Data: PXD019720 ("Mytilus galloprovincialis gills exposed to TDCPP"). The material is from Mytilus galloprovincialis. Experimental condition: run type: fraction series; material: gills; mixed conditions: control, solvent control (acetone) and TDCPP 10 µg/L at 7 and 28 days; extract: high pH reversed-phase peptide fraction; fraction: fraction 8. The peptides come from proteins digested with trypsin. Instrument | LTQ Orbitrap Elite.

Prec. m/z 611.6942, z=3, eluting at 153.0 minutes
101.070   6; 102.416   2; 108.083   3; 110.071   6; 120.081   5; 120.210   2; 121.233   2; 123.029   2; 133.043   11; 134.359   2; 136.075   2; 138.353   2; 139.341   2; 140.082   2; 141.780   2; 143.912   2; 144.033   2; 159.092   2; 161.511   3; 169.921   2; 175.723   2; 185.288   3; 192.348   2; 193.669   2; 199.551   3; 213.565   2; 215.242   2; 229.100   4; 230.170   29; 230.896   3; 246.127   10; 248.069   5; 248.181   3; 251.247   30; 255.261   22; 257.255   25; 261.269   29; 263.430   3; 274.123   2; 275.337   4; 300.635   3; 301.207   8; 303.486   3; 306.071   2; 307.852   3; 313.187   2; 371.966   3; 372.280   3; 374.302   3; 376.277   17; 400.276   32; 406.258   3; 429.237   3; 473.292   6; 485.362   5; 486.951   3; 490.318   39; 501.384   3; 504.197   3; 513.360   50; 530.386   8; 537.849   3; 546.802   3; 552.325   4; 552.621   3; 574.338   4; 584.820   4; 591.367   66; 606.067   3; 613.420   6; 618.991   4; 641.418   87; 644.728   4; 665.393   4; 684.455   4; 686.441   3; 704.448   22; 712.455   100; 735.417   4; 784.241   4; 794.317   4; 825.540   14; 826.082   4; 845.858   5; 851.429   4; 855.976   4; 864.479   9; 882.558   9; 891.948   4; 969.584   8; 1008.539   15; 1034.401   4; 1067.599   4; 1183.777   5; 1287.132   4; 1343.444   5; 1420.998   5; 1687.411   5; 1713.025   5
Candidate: [TMT6plex]-AVIQALGSC[Carbamidomethyl]LTNK[TMT6plex] (0.99)
Mods: a TMT 6/10/11-plex tag on the N-terminus, carbamidomethylation on C9 and a TMT 6/10/11-plex tag on K13
Calculated mass: 1832.0595 Da
Intensity explained: 64%
Backbone bonds with an ion: 12 of 12
Protein: Glycine hydroxymethyltransferase (MGAL_10B012135, A0A8B6D5N5)
Location: 49-61
Peak labels: y1 = 376.277 | y2 = 490.318 | y3 = 591.367 | y4 = 704.448 | y5 = 864.479 | y7 = 1008.539 | b1 = 301.207 | b2 = 400.276 | b3 = 513.360 | b4 = 641.418 | b5 = 712.455 | b6 = 825.540 | b7 = 882.558 | b8 = 969.584 | y2-NH3 = 473.292 | y3-NH3 = 574.338 | y4-H2O = 686.441 | a2 = 372.280 | a3 = 485.362 | a4 = 613.420 | a5 = 684.455 | internal-C[Carbamidomethyl]L-CO = 246.127 | internal-SC[Carbamidomethyl] = 248.069 | internal-C[Carbamidomethyl]L = 274.123 | internal-IQA = 313.187 | Q immonium = 101.070 | C(cam) immonium = 133.043 | intact tag = 230.170